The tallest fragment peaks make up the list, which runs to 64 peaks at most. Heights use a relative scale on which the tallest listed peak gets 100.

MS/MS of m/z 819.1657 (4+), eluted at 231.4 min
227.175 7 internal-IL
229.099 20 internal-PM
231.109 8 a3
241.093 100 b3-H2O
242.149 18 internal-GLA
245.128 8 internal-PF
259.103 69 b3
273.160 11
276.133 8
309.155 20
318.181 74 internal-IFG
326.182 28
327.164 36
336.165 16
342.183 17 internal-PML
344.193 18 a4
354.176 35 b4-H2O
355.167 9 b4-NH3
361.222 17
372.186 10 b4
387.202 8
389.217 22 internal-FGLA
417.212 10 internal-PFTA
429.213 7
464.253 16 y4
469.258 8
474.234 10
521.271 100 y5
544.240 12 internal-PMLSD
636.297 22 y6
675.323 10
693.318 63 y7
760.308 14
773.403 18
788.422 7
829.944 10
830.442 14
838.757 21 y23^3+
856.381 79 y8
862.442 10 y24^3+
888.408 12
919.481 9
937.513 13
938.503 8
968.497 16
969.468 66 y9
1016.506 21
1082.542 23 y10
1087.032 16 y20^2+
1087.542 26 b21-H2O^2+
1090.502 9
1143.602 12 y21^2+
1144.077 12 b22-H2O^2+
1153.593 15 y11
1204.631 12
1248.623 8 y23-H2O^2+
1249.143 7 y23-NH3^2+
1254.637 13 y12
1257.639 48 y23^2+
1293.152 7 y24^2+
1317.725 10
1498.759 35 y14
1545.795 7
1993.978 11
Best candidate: GNSIFGLAPMLSDTDKKPFTAILYGN[Deamidated]GPGYK [0.99]
PTMs: deamidation on N26
Formula: C150H229N35O45S
Theoretical neutral mass: 3272.6428 Da
Precursor error: -2.8 ppm
Source protein: Alkaline phosphatase, tissue-nonspecific isozyme (ALPL, P05186)
Residues: 392-422
Residues whose order the peaks leave open: G1-S3, F5-L7, P9-M10, S12-K17, P18-F19, P28-K31

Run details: The material is from Homo sapiens. Proteolysis: trypsin. Fragmentation was done with HCD.